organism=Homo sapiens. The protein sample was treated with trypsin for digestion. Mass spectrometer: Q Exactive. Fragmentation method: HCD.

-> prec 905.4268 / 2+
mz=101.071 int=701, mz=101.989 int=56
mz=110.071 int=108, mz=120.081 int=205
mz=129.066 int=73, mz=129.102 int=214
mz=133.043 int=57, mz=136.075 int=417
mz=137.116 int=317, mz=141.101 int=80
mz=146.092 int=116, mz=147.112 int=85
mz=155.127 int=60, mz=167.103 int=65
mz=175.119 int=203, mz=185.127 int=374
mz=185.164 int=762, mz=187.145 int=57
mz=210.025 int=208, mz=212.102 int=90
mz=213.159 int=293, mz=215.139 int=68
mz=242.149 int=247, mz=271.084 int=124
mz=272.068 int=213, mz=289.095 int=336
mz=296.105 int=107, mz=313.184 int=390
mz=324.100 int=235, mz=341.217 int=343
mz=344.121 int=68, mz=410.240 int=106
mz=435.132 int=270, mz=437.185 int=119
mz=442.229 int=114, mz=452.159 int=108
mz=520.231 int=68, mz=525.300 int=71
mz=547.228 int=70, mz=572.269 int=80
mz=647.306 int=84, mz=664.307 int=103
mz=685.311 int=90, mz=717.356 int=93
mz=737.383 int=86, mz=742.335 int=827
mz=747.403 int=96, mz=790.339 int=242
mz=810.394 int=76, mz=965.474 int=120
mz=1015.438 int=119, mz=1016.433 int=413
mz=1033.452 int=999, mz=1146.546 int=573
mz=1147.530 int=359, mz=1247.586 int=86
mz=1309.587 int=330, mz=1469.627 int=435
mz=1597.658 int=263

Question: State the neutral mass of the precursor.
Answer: Subtract 1.00728 from the m/z and multiply the result by 2: 1808.839 Da.

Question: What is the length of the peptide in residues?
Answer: Its length is 14 residues.

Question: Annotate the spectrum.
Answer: y1 +R[+10.0083] = 185.13 | y2 +Q = 313.18 | y3 +E = 442.23 | y5 +NE = 685.31 | y6 +G = 742.34 | y8 +QY = 1033.45 | y9 +I = 1146.55 | y10 +Y = 1309.59 | y11 +C[+57.0215] = 1469.63 | b2 +VI = 213.16 | b3 +Q = 341.22 | b5 +C[+57.0215]Y = 664.31 | y8-H2O = 1015.44 | y8-NH3 = 1016.43 | y12-H2O^2+ = 790.34 | a2 = 185.16 | internal-IQ = 242.15 | internal-QC[+57.0215] = 289.10 | internal-C[+57.0215]Y-CO = 296.11 | internal-C[+57.0215]Y = 324.10 | internal-C[+57.0215]YI = 437.19 | internal-QC[+57.0215]Y = 452.16 | immonium Q = 101.07 | immonium C(cam) = 133.04 | immonium Y = 136.08

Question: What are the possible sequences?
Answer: VIQC[+57.0215]YIQYGNEEQR[+10.0083]
Conf.: firm

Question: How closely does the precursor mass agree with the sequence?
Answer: Compared with the calculated m/z (905.4268), the error amounts to 0.0 ppm.

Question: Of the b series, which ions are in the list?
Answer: b2, b3 and b5.

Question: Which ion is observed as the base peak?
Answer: m/z 1033.452 is labelled y8, which refers to the last 8 residues (QYGNEEQR), charge 1+.

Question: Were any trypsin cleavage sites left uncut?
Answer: None were missed.